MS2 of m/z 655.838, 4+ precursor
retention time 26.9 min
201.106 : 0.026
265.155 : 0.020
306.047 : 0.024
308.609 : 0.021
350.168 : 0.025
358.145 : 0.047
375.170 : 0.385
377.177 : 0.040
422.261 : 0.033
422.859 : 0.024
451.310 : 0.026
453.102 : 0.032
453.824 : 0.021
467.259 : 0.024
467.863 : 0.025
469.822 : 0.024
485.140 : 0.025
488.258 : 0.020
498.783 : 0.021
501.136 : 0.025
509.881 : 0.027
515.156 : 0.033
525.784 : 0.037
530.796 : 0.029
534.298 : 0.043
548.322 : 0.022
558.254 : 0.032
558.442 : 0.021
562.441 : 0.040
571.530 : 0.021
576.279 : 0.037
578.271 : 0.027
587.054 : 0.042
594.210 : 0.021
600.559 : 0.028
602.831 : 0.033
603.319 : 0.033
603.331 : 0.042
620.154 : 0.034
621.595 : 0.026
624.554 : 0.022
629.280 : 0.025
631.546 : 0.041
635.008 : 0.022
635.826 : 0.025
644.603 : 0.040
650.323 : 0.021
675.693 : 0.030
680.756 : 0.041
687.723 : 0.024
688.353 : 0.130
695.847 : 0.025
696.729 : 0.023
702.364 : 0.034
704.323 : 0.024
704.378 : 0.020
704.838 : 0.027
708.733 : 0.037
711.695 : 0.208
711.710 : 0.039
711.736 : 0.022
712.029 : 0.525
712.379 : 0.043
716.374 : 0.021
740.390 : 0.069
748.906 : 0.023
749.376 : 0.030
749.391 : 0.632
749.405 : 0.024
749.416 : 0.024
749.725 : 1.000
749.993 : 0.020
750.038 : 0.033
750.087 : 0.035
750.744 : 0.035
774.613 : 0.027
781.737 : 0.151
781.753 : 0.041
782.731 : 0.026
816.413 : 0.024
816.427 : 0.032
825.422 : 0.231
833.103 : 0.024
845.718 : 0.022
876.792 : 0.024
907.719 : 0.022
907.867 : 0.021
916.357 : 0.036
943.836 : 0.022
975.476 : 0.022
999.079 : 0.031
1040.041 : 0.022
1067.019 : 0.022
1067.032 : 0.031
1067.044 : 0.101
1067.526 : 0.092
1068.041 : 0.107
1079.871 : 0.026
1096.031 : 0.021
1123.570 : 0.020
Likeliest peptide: RQTTELQPLHGEESRADIAIPMQ
How sure: very likely
Elemental formula: C110H182N34O38S
Intensity explained: 59%
Precursor neutral mass: 2619.323 Da
Assigned peaks: 749.73 b20+++ isotope; 749.39 b20+++; 712.03 y19+++; 375.17 y3+; 825.42 b22+++; 711.70 b19+++; 781.74 b21+++; 1067.04 b19++; 1067.53 y19++; 358.15 y3-NH3+; 534.30 b9++; 603.33 b10++ isotope; 525.78 b9-NH3++; 602.83 b10++; 695.85 b12++; 650.32 b17+++; 1123.57 b20++; 488.26 y4+

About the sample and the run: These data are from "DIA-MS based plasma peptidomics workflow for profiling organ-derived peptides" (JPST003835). Biological source: Mus musculus. Recorded for this sample: material: pancreas; extract: endogenous peptide extract. Protease treatment was omitted before the peptides were measured. MS instrument: timsTOF HT.